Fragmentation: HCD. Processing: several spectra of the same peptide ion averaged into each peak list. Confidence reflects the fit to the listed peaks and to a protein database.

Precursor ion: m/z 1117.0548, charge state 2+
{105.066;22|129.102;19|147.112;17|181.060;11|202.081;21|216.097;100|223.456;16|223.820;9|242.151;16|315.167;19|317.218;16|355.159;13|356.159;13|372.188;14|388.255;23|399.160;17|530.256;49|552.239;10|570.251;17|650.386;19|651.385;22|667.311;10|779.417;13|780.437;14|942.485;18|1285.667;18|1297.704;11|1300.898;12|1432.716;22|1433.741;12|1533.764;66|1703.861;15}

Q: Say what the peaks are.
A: 147.11 (y1) | 317.22 (y3) | 388.26 (y4) | 650.39 (y6) | 779.42 (y7) | 942.49 (y8) | 1432.72 (y12) | 1533.76 (y13) | 1703.86 (y15) | 216.10 (b2) | 530.26 (b5) | 129.10 (y1-H2O) | 399.16 (b4-H2O) | 570.25 (b6-NH3) | 202.08 (int. SN) | 242.15 (int. AGL) | 315.17 (int. SNL) | 372.19 (int. SNLG) | 1433.74 (y12 M+1)

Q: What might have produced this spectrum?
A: SQSNLGITFN(+0.98)DLYEYVAGLK
Reliability: near certain, 99%

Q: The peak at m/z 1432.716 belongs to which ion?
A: Ion y12 is the peak at m/z 1432.716: the last 12 residues (FNDLYEYVAGLK), charge 1+.

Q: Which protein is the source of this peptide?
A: Glutamate--cysteine ligase (gshA, P0A6W9), residues 245 to 264.

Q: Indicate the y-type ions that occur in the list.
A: y1, y3, y4, y6, y7, y8, y12, y13 and y15.

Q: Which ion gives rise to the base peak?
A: Identity of m/z 216.097: b2 - the first 2 residues (SQ), charge 1+.